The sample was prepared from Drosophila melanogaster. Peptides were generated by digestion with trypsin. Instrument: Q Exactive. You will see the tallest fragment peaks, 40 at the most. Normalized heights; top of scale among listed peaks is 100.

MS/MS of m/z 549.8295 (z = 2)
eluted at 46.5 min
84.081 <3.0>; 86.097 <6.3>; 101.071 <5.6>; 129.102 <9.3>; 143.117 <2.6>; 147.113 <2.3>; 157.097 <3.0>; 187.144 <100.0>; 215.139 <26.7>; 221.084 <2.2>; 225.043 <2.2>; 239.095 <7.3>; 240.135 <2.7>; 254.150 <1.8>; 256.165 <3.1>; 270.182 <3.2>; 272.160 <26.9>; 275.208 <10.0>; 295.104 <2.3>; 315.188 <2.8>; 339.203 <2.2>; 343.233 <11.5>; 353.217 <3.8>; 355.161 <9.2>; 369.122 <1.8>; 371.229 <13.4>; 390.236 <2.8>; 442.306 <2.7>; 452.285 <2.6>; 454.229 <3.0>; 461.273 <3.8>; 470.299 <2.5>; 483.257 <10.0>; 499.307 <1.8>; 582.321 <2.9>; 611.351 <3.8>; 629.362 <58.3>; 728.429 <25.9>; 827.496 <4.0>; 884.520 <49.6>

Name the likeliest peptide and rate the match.
  TLGVVPAADKK (prob. 99%)

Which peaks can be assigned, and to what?
187.14 → a2
629.36 → y6
884.52 → y9
272.16 → b3
215.14 → b2
728.43 → y7
371.23 → b4
343.23 → a4
483.26 → int. PAADK
275.21 → y2
129.10 → y1-H2O
355.16 → int. PAAD
86.10 → imm L/I
827.50 → y8
611.35 → y6-H2O
461.27 → y4
353.22 → b4-H2O
270.18 → int. LGV
256.17 → int. GVV
157.10 → int. GV
84.08 → imm K-NH3
315.19 → y6++
390.24 → y3
442.31 → a5
240.14 → int. PAA
452.29 → b5-H2O
470.30 → b5
147.11 → y1
339.20 → int. VPAA
499.31 → y10++
254.15 → b3-H2O

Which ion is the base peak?
Ion: a2. m/z: 187.144. Corresponds to the first 2 residues (TL), charge 1+, minus CO.

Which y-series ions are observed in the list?
y1, y2, y3, y4, y6, y7, y8, y9 and y10.